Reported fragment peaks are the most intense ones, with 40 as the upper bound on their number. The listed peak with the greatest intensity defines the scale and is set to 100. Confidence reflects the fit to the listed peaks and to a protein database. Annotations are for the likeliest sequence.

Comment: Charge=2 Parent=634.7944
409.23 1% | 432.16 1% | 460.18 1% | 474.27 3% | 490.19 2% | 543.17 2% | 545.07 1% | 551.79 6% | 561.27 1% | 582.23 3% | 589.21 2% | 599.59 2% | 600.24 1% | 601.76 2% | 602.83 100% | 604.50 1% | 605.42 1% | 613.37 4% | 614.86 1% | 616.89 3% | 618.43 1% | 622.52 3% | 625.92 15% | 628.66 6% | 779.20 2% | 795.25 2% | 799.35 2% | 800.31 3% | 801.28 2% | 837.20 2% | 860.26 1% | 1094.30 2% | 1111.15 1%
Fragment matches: 490.19 [b2], 625.92 [precursor-H2O++], 779.20 [y6]
Leading candidate: [+229.1629]-MEAM[+15.9949]EQER, probability 0.85
Modified residues: a TMT 6/10/11-plex tag on the N-terminus and oxidation on M4; Molecular formula: C47[13C]4H86N13[15N]O19S2; Share of listed intensity explained: 11%; Bond coverage: 1 of 7; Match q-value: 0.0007; Species: Mus musculus; Neutral mass: 1267.574 Da; Order not shown by the fragments: M1-E2, A3-R8

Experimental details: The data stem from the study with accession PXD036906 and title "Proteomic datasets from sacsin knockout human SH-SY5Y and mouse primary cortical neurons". The origin of the sample is Mus musculus. Proteolysis: trypsin. The fragmentation method was CID. Fragment masses are of low resolution, good to about 0.5 m/z.